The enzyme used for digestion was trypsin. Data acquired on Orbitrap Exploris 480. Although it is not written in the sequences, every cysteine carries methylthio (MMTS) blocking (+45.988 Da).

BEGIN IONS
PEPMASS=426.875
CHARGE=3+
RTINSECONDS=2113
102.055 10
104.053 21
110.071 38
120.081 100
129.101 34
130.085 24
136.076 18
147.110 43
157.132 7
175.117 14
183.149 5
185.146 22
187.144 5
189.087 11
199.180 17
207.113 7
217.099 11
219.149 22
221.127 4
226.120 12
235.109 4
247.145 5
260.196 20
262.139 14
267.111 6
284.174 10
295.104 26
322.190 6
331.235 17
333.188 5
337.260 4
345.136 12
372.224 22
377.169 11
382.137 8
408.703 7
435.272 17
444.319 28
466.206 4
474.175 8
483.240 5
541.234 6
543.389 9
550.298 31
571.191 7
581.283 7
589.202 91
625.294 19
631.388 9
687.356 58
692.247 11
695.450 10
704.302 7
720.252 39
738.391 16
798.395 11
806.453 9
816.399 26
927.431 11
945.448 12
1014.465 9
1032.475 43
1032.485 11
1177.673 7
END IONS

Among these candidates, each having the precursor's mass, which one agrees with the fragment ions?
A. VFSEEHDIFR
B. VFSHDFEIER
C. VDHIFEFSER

Option A. b and y ion matches: 10 for A, 4 for B and 1 for C.

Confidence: very strong, 99%
Interpreted peaks: [(175.117, "y1"), (322.190, "y2"), (435.272, "y3"), (550.298, "y4"), (687.356, "y5"), (816.399, "y6"), (408.703, "y6++"), (945.448, "y7"), (1032.475, "y8"), (247.145, "b2"), (798.395, "y6-H2O"), (927.431, "y7-H2O"), (1014.465, "y8-H2O"), (219.149, "a2"), (382.137, "internal EHD"), (102.055, "immonium E"), (110.071, "immonium H"), (120.081, "immonium F")]